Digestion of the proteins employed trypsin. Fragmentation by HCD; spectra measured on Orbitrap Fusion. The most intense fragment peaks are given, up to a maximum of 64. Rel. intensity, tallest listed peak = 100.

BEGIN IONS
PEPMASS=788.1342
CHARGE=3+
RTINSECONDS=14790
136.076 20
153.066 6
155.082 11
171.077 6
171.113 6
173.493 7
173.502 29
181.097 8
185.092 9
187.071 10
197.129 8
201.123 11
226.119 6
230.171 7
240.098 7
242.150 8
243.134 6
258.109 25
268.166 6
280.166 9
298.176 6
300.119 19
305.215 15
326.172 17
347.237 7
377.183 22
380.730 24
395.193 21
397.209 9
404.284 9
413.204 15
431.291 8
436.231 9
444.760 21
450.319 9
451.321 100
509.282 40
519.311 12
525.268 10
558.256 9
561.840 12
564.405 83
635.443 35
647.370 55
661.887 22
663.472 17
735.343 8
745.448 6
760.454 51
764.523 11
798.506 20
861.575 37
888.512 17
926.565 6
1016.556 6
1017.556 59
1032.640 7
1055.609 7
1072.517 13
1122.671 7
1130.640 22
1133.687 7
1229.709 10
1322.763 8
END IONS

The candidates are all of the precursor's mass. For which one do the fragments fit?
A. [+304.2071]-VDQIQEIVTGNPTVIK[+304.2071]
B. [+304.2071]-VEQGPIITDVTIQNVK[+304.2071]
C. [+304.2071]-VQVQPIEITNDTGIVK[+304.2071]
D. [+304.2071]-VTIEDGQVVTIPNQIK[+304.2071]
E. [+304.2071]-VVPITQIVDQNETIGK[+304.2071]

Best fit: A
b and y ions matched: 16 for A, 2 for B, 3 for C, 3 for D and 2 for E.

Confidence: 99%
Peak assignments:
* 201.123 = internal VT
* 240.098 = internal QE-H2O
* 242.150 = internal QI
* 243.134 = internal EI
* 258.109 = internal QE
* 280.166 = internal PTV-H2O
* 298.176 = internal PTV
* 305.215 = cleaved tag
* 404.284 = b1
* 431.291 = y5^2+
* 451.321 = y1
* 519.311 = b2
* 564.405 = y2
* 647.370 = b3
* 663.472 = y3
* 760.454 = b4
* 764.523 = y4
* 861.575 = y5
* 888.512 = b5
* 1017.556 = b6
* 1032.640 = y7
* 1130.640 = b7
* 1133.687 = y8
* 1229.709 = b8